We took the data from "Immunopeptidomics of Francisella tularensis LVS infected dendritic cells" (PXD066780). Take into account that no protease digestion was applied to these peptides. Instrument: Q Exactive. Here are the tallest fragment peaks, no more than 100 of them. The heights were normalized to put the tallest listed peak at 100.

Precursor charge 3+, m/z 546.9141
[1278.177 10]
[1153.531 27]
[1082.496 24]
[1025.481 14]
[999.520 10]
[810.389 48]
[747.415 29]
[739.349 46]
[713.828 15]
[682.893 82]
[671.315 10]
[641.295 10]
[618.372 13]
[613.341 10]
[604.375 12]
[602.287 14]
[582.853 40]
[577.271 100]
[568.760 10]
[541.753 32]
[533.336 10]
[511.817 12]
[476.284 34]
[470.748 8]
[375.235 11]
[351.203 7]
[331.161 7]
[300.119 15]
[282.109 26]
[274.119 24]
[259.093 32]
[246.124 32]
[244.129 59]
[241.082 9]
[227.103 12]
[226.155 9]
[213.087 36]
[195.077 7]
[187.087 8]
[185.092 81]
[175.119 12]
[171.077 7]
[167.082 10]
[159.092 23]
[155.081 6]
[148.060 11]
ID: DPSWAGSQAHRDSPQ
Confidence: secure, 99%
Precursor error: +1.4 ppm
Matched intensity: 61%
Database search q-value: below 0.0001
Taxon: Mus musculus
Order not fixed by the main ion series: D1-P2, S7-Q8, R11-D12, P14-Q15
Matched peaks:
* 159.092 = W immonium
* 185.092 = a2+
* 195.077 = b2-H2O+
* 213.087 = b2+
* 227.103 = y2-NH3+
* 244.129 = y2+
* 246.124 = internal SW-CO
* 274.119 = internal SW
* 282.109 = b3-H2O+
* 300.119 = b3+
* 331.161 = y3+
* 541.753 = y10++
* 568.760 = y11-NH3++
* 577.271 = y11++
* 602.287 = y5+
* 713.828 = y13++
* 739.349 = y6+
* 810.389 = y7+
* 1025.481 = y9+
* 1082.496 = y10+
* 1153.531 = y11+